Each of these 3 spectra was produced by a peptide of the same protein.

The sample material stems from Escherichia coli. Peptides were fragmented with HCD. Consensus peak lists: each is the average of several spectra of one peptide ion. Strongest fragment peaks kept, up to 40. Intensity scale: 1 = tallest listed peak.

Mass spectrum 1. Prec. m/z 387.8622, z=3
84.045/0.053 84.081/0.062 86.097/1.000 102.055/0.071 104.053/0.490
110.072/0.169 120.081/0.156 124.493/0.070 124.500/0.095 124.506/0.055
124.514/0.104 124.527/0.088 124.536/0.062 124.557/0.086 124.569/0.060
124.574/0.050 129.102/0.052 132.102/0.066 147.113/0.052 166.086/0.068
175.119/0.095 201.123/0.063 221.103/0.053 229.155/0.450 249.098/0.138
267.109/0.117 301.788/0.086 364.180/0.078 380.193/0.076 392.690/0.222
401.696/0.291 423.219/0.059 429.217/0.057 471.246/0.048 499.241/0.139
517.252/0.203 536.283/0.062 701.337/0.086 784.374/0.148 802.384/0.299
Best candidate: EHIHIDGMPL
P(correct): 99%
Peak assignments:
84.045/0.053(imm E-H2O) 84.081/0.062(n/a) 86.097/1.000(imm L/I) 102.055/0.071(a1) 104.053/0.490(imm M)
110.072/0.169(imm H) 120.081/0.156(n/a) 124.493/0.070(n/a) 124.500/0.095(n/a) 124.506/0.055(n/a)
124.514/0.104(n/a) 124.527/0.088(n/a) 124.536/0.062(n/a) 124.557/0.086(n/a) 124.569/0.060(n/a)
124.574/0.050(n/a) 129.102/0.052(n/a) 132.102/0.066(y1) 147.113/0.052(n/a) 166.086/0.068(n/a)
175.119/0.095(n/a) 201.123/0.063(n/a) 221.103/0.053(n/a) 229.155/0.450(y2) 249.098/0.138(b2-H2O)
267.109/0.117(b2) 301.788/0.086(n/a) 364.180/0.078(b6-H2O++) 380.193/0.076(b3) 392.690/0.222(b7-H2O++)
401.696/0.291(b7++) 423.219/0.059(n/a) 429.217/0.057(n/a) 471.246/0.048(n/a) 499.241/0.139(b4-H2O)
517.252/0.203(b4) 536.283/0.062(n/a) 701.337/0.086(n/a) 784.374/0.148(b7-H2O) 802.384/0.299(b7)

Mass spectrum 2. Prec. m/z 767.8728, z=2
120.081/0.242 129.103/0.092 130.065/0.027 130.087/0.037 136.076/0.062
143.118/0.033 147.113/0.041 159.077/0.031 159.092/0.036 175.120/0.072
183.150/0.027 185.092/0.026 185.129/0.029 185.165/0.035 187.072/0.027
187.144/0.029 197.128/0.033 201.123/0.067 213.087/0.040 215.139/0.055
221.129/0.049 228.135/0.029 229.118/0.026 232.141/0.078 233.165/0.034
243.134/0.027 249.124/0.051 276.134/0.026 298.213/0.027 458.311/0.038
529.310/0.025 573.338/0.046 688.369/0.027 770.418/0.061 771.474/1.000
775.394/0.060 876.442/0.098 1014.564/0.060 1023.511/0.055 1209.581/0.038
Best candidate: E[Glu->pyro-Glu]ITGEFTSDDLLGR
P(correct): 99%
Peak assignments:
120.081/0.242(imm F) 129.103/0.092(n/a) 130.065/0.027(n/a) 130.087/0.037(n/a) 136.076/0.062(n/a)
143.118/0.033(n/a) 147.113/0.041(n/a) 159.077/0.031(n/a) 159.092/0.036(n/a) 175.120/0.072(y1)
183.150/0.027(n/a) 185.092/0.026(n/a) 185.129/0.029(n/a) 185.165/0.035(n/a) 187.072/0.027(n/a)
187.144/0.029(n/a) 197.128/0.033(a2) 201.123/0.067(n/a) 213.087/0.040(n/a) 215.139/0.055(n/a)
221.129/0.049(n/a) 228.135/0.029(n/a) 229.118/0.026(n/a) 232.141/0.078(y2) 233.165/0.034(n/a)
243.134/0.027(n/a) 249.124/0.051(n/a) 276.134/0.026(n/a) 298.213/0.027(n/a) 458.311/0.038(y4)
529.310/0.025(n/a) 573.338/0.046(y5) 688.369/0.027(y6) 770.418/0.061(n/a) 771.474/1.000(n/a)
775.394/0.060(y7) 876.442/0.098(y8) 1014.564/0.060(n/a) 1023.511/0.055(y9) 1209.581/0.038(y11)

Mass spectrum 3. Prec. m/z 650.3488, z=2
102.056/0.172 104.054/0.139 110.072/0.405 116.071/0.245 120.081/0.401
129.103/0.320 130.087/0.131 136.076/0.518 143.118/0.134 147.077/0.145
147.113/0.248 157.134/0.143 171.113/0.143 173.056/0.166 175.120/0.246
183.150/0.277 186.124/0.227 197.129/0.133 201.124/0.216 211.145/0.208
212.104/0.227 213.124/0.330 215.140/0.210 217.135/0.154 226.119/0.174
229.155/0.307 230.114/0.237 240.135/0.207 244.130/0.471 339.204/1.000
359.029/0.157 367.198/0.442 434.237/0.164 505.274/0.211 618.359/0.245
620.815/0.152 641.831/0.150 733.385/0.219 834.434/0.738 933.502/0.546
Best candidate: E[Glu->pyro-Glu]AAIVTDIAGTTR
P(correct): 99%
Peak assignments:
102.056/0.172(n/a) 104.054/0.139(n/a) 110.072/0.405(n/a) 116.071/0.245(n/a) 120.081/0.401(n/a)
129.103/0.320(n/a) 130.087/0.131(n/a) 136.076/0.518(n/a) 143.118/0.134(n/a) 147.077/0.145(n/a)
147.113/0.248(n/a) 157.134/0.143(n/a) 171.113/0.143(n/a) 173.056/0.166(n/a) 175.120/0.246(y1)
183.150/0.277(n/a) 186.124/0.227(n/a) 197.129/0.133(n/a) 201.124/0.216(n/a) 211.145/0.208(n/a)
212.104/0.227(int. AGT-H2O) 213.124/0.330(n/a) 215.140/0.210(n/a) 217.135/0.154(n/a) 226.119/0.174(a3)
229.155/0.307(n/a) 230.114/0.237(int. AGT) 240.135/0.207(n/a) 244.130/0.471(n/a) 339.204/1.000(a4)
359.029/0.157(n/a) 367.198/0.442(b4) 434.237/0.164(y4) 505.274/0.211(y5) 618.359/0.245(y6)
620.815/0.152(n/a) 641.831/0.150(precursor-NH3++) 733.385/0.219(y7) 834.434/0.738(y8) 933.502/0.546(y9)

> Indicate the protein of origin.
tRNA modification GTPase MnmE (mnmE, P25522).

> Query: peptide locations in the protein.
EAAIVTDIAGTTR (240-252), EHIHIDGMPL (257-266), EITGEFTSDDLLGR (432-445).

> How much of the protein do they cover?
37 of 454 amino acid residues (8%).